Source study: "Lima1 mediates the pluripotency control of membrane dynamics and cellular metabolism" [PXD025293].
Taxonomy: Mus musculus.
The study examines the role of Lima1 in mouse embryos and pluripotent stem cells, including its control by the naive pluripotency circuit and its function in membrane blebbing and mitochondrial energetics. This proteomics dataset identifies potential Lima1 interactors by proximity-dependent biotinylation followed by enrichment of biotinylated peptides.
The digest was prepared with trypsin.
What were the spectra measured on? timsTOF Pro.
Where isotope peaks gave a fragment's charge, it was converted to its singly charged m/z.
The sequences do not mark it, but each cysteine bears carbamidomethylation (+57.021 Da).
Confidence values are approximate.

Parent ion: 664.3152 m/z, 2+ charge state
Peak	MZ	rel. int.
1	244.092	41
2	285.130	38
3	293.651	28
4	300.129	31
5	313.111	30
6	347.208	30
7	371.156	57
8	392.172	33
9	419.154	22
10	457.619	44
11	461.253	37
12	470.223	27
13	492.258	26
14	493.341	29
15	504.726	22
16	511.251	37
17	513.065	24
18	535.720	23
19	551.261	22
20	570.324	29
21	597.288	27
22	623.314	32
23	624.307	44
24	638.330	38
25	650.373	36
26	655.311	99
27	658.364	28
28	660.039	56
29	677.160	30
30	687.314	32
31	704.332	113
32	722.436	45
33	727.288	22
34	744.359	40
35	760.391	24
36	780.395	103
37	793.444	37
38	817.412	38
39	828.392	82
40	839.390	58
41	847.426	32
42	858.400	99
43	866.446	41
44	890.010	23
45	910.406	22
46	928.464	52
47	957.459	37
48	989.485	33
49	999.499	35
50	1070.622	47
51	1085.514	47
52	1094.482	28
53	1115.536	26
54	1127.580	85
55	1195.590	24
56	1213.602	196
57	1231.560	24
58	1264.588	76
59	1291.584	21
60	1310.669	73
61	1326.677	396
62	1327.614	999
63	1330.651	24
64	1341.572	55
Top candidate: PDASVNFSEFSK (more likely than not)
Neutral mass: 1326.616 Da
Assigned peaks:
ion	m/z
b4	371.156
b5	470.223
y5	597.288
precursor-H2O 2+	655.311
y6	744.359
y7	858.400
y8	957.459
b10	1094.482
y10	1115.536
precursor	1327.614